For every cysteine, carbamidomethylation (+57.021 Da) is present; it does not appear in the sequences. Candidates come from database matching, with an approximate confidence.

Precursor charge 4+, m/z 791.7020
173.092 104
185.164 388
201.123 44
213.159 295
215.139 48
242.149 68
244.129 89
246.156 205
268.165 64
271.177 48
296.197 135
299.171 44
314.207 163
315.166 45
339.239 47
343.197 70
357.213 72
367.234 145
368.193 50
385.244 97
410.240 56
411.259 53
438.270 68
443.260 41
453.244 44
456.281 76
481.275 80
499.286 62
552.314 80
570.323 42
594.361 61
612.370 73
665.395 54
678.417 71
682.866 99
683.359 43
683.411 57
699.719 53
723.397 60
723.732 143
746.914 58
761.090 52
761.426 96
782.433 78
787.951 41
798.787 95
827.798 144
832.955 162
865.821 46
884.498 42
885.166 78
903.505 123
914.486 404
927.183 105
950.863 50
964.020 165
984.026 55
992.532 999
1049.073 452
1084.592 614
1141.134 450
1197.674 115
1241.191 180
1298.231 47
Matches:
1) VLTAAGGLSLLALGVYTAKGATGVVSRYVEAR - 99%
Modifications: none
Elemental formula: C142H239N39O42
Calculated monoisotopic mass: 3162.7765 Da
Error: +0.8 ppm
Explained intensity: 88%
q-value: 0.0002
Source protein: ATPase family AAA domain-containing protein 3A homolog (bor, Q9VEX6)
Position in protein: 253-284
Taxon: Drosophila melanogaster
Neutral mass: 3162.779 Da
Marked peaks:
mz,ion
246.156,y2
682.866,y13(2+)
746.914,y14(2+)
782.433,y15(2+)
832.955,y16(2+)
914.486,y17(2+)
964.020,y18(2+)
992.532,y19(2+)
1049.073,y20(2+)
699.719,y20(3+)
1084.592,y21(2+)
723.397,y21(3+)
1141.134,y22(2+)
761.090,y22(3+)
1197.674,y23(2+)
798.787,y23(3+)
1241.191,y24(2+)
827.798,y24(3+)
884.498,y26(3+)
903.505,y27(3+)
927.183,y28(3+)
950.863,y29(3+)
213.159,b2
314.207,b3
385.244,b4
456.281,b5
570.323,b7
683.411,b8
984.026,y19-17(2+)
296.197,b3-18
367.234,b4-18
438.270,b5-18
552.314,b7-18
665.395,b8-18
185.164,a2
173.092,int. TA
201.123,int. LS
215.139,int. LT
242.149,int. ALG
244.129,int. TAA
299.171,int. AGGL
315.166,int. GGLS
343.197,int. GVVS
357.213,int. LTAA
723.732,y21(3+) iso1
761.426,y22(3+) iso1

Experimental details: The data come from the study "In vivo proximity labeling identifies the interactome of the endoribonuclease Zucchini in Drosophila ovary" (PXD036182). Sampled organism(s): Drosophila melanogaster. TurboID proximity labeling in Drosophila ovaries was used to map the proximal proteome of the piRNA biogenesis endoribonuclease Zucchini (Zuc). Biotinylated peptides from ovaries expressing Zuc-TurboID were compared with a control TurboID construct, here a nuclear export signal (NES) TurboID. Ovaries lysed in SDS, acetone precipitated, urea denatured, reduced, alkylated, trypsin digested; biotinylated peptides enriched on streptavidin beads and eluted with acetonitrile/TFA; label-free LC-MS/MS on Orbitrap Eclipse. Sample conditions: material: ovary; extract: streptavidin-enriched biotinylated peptides. Cleaved with trypsin. Mass spectrometer: Orbitrap Eclipse. Fragmentation method: HCD.